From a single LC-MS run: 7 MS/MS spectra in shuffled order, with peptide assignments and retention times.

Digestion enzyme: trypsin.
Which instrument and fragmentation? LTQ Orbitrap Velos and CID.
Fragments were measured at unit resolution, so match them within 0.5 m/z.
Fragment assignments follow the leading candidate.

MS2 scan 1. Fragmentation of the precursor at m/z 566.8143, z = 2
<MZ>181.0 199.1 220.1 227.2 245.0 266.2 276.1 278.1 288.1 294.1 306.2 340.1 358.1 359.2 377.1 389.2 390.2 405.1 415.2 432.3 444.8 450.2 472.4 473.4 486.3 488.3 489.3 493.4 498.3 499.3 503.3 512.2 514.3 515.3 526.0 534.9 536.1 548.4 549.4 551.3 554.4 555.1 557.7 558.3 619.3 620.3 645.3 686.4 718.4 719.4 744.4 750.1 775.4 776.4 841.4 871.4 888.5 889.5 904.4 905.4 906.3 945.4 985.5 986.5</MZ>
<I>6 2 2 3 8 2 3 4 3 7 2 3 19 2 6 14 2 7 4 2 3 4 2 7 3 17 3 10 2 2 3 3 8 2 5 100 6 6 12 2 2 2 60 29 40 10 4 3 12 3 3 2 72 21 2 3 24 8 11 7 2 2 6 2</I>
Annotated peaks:
- y2 +LR, 288.1
- y3 +T, 389.2
- y4 +V, 488.3
- y5 +M, 619.3
- y6 +V, 718.4
- y7 +G, 775.4
- y8 +I, 888.5
- y8²⁺, 444.8
- y9 +P, 985.5
- y9²⁺, 493.4
- b2 +M[Oxidation]P, 245.0
- b3 +I, 358.1
- b4 +G, 415.2
- b5 +V, 514.3
- b6 +M, 645.3
- b7 +V, 744.4
- y8-NH3, 871.4
- b2-H2O, 227.2
- b3-H2O, 340.1
- p-H2O²⁺, 557.7
- b3+i, 359.2
- y3+i, 390.2
- y4+i, 489.3
- b5+i, 515.3
- y5+i, 620.3
- y6+i, 719.4
- y7+i, 776.4
- y8+i, 889.5
- y9+i, 986.5
Sequences that fit:
1. M[Oxidation]PIGVMVTLR: 99%
RT: 49.5 min

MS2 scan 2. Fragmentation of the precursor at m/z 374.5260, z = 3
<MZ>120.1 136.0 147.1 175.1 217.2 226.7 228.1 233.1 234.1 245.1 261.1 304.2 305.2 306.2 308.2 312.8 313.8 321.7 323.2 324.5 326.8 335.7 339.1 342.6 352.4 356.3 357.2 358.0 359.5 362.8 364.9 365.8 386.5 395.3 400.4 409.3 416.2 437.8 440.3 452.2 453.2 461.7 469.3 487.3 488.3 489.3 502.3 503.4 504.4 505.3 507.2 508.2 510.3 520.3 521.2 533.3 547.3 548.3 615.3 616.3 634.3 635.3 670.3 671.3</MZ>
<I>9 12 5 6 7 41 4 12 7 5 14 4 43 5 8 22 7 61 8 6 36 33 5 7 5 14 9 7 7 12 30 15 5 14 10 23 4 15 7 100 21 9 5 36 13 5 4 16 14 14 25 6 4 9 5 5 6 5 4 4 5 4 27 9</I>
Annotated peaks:
- y1 +K, 147.1
- y3 +AS, 305.2
- y4 +F, 452.2
- y4²⁺, 226.7
- y5 +Y, 615.3
- y5²⁺, 308.2
- y7²⁺ +YT, 440.3
- b4, 507.2
- b5 +Y, 670.3
- b5²⁺, 335.7
- b6²⁺ +F, 409.3
- b5-H2O²⁺, 326.8
- b6-H2O²⁺, 400.4
- immonium F, 120.1
- immonium Y, 136.0
- y4+i, 453.2
- b4+i, 508.2
- b5+i, 671.3
Sequences that fit:
1. NKYTYFASK: 99%
RT: 25.2 min

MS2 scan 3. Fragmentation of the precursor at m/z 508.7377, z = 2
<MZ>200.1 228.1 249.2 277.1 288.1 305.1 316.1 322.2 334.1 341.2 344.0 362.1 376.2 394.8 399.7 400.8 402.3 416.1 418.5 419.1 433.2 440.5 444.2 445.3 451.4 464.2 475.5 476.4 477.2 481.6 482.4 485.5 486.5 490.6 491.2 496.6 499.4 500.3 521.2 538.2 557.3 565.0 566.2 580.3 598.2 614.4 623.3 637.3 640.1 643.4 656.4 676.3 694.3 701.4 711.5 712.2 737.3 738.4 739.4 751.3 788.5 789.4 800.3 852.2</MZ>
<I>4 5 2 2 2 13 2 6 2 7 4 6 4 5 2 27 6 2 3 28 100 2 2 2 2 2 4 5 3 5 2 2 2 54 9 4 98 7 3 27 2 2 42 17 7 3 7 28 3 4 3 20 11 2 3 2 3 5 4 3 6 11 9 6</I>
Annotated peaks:
- y3 +GTK, 305.1
- y4 +A, 376.2
- y5 +G, 433.2
- y6 +F, 580.3
- y7 +G, 637.3
- y8 +Y, 800.3
- y8²⁺, 400.8
- y9²⁺ +S, 444.2
- y3-NH3, 288.1
- b3-H2O, 362.1
- b4-H2O, 419.1
- b5-H2O, 566.2
- b6-H2O, 623.3
- b7-H2O, 694.3
- b8-H2O, 751.3
- p-H2O²⁺, 499.4
Sequences that fit:
1. ESYGFGAGTK: 99%
RT: 32.4 min

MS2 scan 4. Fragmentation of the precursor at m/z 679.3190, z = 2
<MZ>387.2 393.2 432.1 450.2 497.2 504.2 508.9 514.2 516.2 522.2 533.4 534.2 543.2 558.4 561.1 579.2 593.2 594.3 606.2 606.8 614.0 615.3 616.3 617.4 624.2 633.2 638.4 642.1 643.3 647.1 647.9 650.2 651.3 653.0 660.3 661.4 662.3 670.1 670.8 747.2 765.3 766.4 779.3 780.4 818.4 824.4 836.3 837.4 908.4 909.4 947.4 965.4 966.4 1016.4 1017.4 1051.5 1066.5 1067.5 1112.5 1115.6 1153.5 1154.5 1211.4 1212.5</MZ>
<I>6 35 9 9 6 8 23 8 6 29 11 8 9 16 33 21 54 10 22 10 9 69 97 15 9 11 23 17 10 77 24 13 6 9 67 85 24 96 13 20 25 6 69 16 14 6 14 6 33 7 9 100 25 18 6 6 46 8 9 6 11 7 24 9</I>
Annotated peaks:
- y4, 522.2
- y5 +A, 593.2
- y7 +VS, 779.3
- y8 +E, 908.4
- y9 +G, 965.4
- y10 +T, 1066.5
- y11²⁺ +Y, 615.3
- b5, 450.2
- b6 +E, 579.2
- b8 +VS, 765.3
- b9 +A, 836.3
- b11 +EM[Oxidation], 1112.5
- b12 +V, 1211.4
- y4-H2O, 504.2
- b5-H2O, 432.1
- b6-H2O, 561.1
- b7-H2O, 660.3
- y3 or b4, 393.2
- b10-H2O or y9-H2O, 947.4
- p-H2O²⁺, 670.1
- y5+i, 594.3
- b8+i, 766.4
- y7+i, 780.4
- b9+i, 837.4
- y8+i, 909.4
- y9+i, 966.4
- y10+i, 1067.5
Sequences that fit:
1. GAYTGEVSAEM[Oxidation]VK: 99%
RT: 30.3 min

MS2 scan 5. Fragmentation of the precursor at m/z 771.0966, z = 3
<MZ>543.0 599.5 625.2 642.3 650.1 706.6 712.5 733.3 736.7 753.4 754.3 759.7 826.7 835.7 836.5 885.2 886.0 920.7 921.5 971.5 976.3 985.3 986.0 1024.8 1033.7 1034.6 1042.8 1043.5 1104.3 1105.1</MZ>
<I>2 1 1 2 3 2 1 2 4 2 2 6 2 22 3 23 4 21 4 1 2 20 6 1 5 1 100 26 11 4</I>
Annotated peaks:
- y12²⁺, 650.1
- y13²⁺ +L, 706.6
- y15²⁺ +EE, 835.7
- y16²⁺ +V, 885.2
- y17²⁺ +A, 920.7
- y18²⁺ +E, 985.3
- y19²⁺ +D, 1042.8
- y19-H2O²⁺, 1033.7
- b7-H2O, 753.4
Sequences that fit:
1. NLDEAVEELTLISGQKPLITK: 99%
RT: 76.9 min

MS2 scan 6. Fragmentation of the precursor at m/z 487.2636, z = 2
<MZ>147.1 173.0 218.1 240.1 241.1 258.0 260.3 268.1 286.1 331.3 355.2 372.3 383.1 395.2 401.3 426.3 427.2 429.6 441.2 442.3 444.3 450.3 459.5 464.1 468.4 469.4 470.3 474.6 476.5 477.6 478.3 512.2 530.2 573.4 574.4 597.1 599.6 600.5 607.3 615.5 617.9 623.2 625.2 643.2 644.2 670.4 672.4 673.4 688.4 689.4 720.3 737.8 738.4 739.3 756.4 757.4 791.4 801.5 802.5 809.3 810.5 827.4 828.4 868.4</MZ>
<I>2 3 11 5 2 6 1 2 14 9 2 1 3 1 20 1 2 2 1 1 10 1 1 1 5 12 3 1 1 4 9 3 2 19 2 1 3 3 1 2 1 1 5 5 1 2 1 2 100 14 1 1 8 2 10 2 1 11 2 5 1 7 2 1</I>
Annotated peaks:
- y1 +K, 147.1
- y2 +A, 218.1
- y3 +L, 331.3
- y4 +L, 444.3
- y5 +E, 573.4
- y6 +D, 688.4
- y7 +L, 801.5
- b2 +DG, 173.0
- b3 +L, 286.1
- b5 +DE, 530.2
- b6 +L, 643.2
- b7 +L, 756.4
- b8 +A, 827.4
- y6-H2O, 670.4
- b3-H2O, 268.1
- b4-H2O, 383.1
- b5-H2O, 512.2
- b6-H2O, 625.2
- b7-H2O, 738.4
- b8-H2O, 809.3
- a3, 258.0
- b4 or y7²⁺, 401.3
- p-H2O²⁺, 478.3
- y5+i, 574.4
- b6+i, 644.2
- y6+i, 689.4
- b7-H2O+i, 739.3
- b7+i, 757.4
- y7+i, 802.5
- b8-H2O+i, 810.5
- b8+i, 828.4
Sequences that fit:
1. DGLDELLAK: 99%
RT: 64.7 min

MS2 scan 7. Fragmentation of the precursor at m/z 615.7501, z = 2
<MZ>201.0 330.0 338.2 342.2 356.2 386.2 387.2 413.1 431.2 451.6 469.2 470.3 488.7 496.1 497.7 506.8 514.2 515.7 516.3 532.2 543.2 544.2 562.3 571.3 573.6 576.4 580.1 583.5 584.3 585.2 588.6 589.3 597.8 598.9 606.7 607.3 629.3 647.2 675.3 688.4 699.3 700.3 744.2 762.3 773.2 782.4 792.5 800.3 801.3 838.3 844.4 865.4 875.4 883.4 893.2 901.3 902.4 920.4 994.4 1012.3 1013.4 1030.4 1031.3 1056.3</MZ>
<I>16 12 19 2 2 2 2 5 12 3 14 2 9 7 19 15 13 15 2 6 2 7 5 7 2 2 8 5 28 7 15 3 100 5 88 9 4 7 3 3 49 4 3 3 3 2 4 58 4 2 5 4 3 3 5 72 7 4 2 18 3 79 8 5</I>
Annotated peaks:
- y2 +YR, 338.2
- y3 +M, 469.2
- y4 +D, 584.3
- y5 +D, 699.3
- y6 +T, 800.3
- y7 +T, 901.3
- y8 +E, 1030.4
- y8²⁺, 515.7
- b2 +AE, 201.0
- b3 +E, 330.0
- b4 +T, 431.2
- b5 +T, 532.2
- b6 +D, 647.2
- b7 +D, 762.3
- b8 +M, 893.2
- b9 +Y, 1056.3
- y6-H2O, 782.4
- y7-H2O, 883.4
- y8-H2O, 1012.3
- y8-H2O²⁺, 506.8
- b4-H2O, 413.1
- b5-H2O, 514.2
- b6-H2O, 629.3
- b7-H2O, 744.2
- b8-H2O, 875.4
- p-H2O²⁺, 606.7
- y3+i, 470.3
- y4+i, 585.2
- y5+i, 700.3
- y6+i, 801.3
- y7+i, 902.4
- y8+i, 1031.3
Sequences that fit:
1. AEETTDDMYR: 99%
RT: 28.8 min